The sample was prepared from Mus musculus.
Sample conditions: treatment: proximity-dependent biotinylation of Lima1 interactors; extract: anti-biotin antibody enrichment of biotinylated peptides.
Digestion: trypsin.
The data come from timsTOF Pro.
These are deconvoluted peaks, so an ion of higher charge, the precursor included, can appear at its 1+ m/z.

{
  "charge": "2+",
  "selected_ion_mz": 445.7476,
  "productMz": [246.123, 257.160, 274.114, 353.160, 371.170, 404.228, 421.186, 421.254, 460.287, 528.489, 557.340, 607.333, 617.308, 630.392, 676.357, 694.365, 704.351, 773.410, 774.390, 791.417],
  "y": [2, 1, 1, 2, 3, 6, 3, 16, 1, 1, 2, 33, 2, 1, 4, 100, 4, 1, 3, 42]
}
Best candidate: VPSWFVR
Est. probability: 99%
Mods: none
Calculated monoisotopic mass: 889.4810 Da
Intensity explained: 94%
Cleavages seen: 5 of 6
Species: Mus musculus
Neutral mass: 889.481 Da
Termini: one end was not made by the enzyme
Marked peaks: 694.365 y5, 791.417 y6, 607.333 y4, 421.254 y3, 404.228 y3-17, 676.357 y5-18, 421.186 internal SWF, 371.170 internal PSW, 774.390 y6-17, 617.308 b5, 353.160 internal PSW-18, 773.410 y6-18, 257.160 y2-17